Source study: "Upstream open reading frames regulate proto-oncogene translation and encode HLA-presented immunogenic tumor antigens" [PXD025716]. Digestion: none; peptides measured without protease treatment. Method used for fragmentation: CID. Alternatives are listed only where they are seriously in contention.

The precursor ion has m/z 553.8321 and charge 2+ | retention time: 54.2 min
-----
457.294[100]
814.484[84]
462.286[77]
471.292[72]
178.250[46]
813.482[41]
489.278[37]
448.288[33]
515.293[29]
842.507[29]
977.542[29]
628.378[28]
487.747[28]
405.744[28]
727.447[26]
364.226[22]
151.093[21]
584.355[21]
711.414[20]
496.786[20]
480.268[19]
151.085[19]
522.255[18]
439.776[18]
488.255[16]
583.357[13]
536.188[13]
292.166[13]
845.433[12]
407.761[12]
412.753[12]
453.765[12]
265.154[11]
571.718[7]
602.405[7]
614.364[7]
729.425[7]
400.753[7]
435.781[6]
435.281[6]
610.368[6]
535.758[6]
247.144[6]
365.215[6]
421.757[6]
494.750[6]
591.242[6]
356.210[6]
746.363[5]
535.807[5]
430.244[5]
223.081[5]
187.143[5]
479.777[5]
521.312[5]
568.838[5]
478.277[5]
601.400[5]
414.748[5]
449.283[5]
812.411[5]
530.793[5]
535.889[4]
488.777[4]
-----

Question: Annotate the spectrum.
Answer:
247.144	y2-H2O
265.154	y2
356.210	b6-H2O^2
365.215	b6^2
412.753	b7-H2O^2
421.757	b7^2
462.286	b8-H2O^2
471.292	b8^2
515.293	b4
610.368	b5-H2O
628.378	b5
711.414	b6-H2O
729.425	b6
842.507	b7

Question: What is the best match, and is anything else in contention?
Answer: {"RETKLTLVF": "99%"}

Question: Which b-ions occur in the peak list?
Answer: b4, b5, b6, b7 and b8.